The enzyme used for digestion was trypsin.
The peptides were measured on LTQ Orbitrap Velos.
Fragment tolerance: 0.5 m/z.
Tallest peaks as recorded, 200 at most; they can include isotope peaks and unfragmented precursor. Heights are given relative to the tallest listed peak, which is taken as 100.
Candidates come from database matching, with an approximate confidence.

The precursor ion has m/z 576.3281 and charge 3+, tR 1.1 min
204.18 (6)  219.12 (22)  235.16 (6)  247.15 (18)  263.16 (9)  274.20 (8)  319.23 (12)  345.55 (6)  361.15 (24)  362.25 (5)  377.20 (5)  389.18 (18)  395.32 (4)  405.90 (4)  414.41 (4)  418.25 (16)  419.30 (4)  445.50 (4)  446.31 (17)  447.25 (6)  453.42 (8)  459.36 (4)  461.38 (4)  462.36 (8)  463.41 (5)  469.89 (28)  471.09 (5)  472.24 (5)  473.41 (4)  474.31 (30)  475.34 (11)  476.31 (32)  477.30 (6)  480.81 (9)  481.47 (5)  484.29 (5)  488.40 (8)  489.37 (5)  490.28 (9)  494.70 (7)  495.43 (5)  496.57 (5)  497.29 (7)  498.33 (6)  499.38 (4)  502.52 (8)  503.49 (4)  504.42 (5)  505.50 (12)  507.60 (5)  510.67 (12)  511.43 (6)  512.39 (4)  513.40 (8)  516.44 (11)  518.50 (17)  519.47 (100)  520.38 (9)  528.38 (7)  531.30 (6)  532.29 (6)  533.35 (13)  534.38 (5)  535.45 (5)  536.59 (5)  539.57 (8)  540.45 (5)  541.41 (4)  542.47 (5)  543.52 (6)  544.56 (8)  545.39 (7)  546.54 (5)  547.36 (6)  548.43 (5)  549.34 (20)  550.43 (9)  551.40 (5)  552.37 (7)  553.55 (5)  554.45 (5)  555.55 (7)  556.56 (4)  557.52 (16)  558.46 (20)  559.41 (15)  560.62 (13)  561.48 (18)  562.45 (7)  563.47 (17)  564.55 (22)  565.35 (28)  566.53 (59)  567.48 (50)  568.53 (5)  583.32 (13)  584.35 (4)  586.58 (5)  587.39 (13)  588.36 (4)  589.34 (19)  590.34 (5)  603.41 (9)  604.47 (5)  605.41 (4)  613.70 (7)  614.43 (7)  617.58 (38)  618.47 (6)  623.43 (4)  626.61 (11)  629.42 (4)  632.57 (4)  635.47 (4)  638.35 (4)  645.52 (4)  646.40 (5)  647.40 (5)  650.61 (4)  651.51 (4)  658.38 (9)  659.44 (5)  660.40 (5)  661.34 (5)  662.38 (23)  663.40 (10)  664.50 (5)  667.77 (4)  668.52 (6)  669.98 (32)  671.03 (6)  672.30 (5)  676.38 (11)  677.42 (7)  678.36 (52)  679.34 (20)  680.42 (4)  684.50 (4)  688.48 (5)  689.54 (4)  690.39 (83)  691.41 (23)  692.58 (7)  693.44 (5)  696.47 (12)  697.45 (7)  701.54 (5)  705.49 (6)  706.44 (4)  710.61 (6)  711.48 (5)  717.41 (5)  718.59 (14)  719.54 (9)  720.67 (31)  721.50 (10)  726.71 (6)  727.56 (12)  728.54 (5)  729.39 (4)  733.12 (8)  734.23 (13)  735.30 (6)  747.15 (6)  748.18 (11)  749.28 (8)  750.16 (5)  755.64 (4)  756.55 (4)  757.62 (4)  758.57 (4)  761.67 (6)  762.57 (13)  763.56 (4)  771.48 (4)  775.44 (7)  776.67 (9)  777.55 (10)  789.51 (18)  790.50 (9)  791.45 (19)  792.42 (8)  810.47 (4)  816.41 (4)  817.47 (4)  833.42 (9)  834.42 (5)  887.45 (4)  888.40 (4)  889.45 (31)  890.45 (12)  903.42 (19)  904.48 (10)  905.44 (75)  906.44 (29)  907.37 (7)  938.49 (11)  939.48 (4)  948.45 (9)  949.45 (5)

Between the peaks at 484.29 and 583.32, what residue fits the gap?
The interval measures 99.03 and matches valine (V), residue mass 99.07.

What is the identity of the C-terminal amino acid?
Arginine, written R.

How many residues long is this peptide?
15 residues in total.

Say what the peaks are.
- y2, 274.20
- y3, 389.18
- b8²⁺, 469.89
- y4, 476.31
- y4+i, 477.30
- b4, 484.29
- y9²⁺, 516.44
- b9²⁺, 519.47
- b5-H2O, 565.35
- b5, 583.32
- b5+i, 584.35
- y5, 589.34
- y5+i, 590.34
- b11-H2O²⁺, 617.58
- b11²⁺, 626.61
- b12²⁺, 669.98
- b6-H2O, 678.36
- b6-H2O+i, 679.34
- y6, 690.39
- y6+i, 691.41
- b6, 696.47
- b6+i, 697.45
- b13²⁺, 727.56
- y7, 789.51
- y7+i, 790.50
- b7, 810.47
- b8, 938.49
- b8+i, 939.48

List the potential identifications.
RIDVVINQVTISDVR
ID confidence: very strong, 99%

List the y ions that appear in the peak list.
y2, y3, y4, y5, y6, y7 and y9.